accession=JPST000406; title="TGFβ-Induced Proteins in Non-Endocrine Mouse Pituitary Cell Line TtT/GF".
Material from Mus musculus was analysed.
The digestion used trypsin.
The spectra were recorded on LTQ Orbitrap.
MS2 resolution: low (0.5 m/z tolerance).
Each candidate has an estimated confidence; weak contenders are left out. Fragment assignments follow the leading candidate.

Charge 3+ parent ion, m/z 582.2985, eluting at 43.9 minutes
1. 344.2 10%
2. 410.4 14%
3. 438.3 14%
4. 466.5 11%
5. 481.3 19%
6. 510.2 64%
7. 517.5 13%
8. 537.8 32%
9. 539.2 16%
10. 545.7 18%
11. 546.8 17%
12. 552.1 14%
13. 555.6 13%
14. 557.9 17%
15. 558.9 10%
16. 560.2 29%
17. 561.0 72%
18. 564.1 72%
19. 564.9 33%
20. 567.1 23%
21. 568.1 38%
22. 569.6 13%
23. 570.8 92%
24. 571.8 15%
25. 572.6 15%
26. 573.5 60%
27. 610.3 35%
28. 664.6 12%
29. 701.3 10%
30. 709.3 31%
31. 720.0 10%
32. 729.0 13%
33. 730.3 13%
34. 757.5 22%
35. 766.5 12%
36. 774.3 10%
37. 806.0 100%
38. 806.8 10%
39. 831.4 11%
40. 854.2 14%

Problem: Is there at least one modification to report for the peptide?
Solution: Yes. The peptide carries the following: a heavy SILAC label on K1 and a heavy SILAC label on R14.

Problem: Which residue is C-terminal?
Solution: Arginine, R.

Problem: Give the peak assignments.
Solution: 344.2 is y2, 481.3 is y3, 537.8 is y13+++, 568.1 is b10++, 610.3 is y4, 701.3 is b12++, 709.3 is y5, 729.0 is y11++, 757.5 is y12++, 806.0 is y13++

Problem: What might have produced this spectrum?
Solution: K(+6)PGQSFQEQVEHYR(+6)
Certainty: very high
Other candidates: n/a

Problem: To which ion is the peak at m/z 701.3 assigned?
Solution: The ion b12++ gives the peak at m/z 701.3; it corresponds to the first 12 residues (KPGQSFQEQVEH), charge 2+.

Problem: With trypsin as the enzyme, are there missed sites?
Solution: No.

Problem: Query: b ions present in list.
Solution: b10 and b12.